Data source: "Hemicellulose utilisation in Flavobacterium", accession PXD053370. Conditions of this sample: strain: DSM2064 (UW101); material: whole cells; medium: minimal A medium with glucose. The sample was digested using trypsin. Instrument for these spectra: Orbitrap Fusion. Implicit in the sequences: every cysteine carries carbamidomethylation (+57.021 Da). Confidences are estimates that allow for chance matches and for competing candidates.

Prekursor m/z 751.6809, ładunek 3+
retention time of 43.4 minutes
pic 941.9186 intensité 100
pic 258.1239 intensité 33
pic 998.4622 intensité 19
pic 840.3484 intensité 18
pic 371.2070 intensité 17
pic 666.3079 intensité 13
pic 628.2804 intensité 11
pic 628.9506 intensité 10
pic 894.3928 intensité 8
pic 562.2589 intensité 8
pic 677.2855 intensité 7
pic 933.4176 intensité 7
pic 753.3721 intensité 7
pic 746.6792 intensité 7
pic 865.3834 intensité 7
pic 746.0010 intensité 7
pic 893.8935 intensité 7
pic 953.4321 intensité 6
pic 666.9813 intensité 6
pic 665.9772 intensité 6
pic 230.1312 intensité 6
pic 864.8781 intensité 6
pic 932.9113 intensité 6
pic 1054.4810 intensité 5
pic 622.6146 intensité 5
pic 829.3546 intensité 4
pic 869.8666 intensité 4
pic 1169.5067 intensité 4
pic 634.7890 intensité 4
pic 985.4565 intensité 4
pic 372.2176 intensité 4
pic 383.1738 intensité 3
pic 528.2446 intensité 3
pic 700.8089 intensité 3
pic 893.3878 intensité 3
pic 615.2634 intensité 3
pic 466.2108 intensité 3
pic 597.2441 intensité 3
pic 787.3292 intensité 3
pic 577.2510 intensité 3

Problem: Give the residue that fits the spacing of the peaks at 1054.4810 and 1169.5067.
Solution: Taking the difference yields 115.0257, in agreement with aspartate (D), residue mass 115.0269.

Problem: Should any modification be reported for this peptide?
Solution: None.

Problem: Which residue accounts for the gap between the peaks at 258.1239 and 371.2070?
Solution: Subtraction gives 113.0831, which matches the residue mass of leucine or isoleucine (L/I) (113.0841).

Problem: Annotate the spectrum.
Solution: y4+ at 562.2589, y5+ at 677.2855, y6+ at 840.3484, y7+ at 953.4321, y8+ at 1054.4810, y9+ at 1169.5067, y10++ at 634.7890, y14++ at 864.8781, y15++ at 893.3878, y16++ at 941.9186, y16+++ at 628.2804, y17++ at 998.4622, y17+++ at 665.9772, b2+ at 258.1239, b3+ at 371.2070, b7+ at 753.3721, b9+ at 985.4565, y16-H2O++ at 932.9113, a2+ at 230.1312, precursor-NH3+++ at 746.0010, internal-PGPM at 383.1738, internal-PGPMTM at 615.2634, y17+++ isotope at 666.3079, y14++ isotope at 865.3834, y15++ isotope at 893.8935, y15++ 2nd isotope at 894.3928, y16-H2O++ isotope at 933.4176

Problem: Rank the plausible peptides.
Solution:
1) WALPGPMTMVDTLYDDHYK, probability 99%